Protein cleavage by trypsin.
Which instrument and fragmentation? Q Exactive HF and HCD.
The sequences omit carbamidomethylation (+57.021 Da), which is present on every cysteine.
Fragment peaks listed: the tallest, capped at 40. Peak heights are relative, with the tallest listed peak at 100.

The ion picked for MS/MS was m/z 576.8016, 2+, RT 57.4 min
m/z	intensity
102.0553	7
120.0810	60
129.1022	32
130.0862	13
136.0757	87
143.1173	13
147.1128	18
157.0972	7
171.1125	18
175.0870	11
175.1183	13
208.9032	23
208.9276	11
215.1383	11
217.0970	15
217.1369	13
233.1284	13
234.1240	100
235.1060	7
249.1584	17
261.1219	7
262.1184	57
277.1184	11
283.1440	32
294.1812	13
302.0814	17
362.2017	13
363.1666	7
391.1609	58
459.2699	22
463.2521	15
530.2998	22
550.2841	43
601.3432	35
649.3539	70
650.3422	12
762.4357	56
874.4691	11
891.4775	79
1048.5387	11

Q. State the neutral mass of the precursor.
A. The neutral mass is 1151.589 Da, from (m/z − 1.00728) × 2.

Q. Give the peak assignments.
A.
- y1, 147.11
- y4, 362.20
- y5, 463.25
- y6, 550.28
- y7, 649.35
- y8, 762.44
- y9, 891.48
- b2, 262.12
- b3, 391.16
- y1-H2O, 129.10
- y1-NH3, 130.09
- a2, 234.12
- a3, 363.17
- int FE, 277.12
- imm. E, 102.06
- imm. F, 120.08

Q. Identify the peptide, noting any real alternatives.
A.
1. NFEIVSTGGTK: probable, 90%

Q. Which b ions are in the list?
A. b2 and b3.

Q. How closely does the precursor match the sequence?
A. The calculated m/z comes out at 576.7984, for an error of +5.5 ppm.

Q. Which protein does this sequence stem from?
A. Bifunctional purine biosynthesis protein PurH (purH, A0A3Q8CX91, Liquorilactobacillus hordei), residues 25 to 35.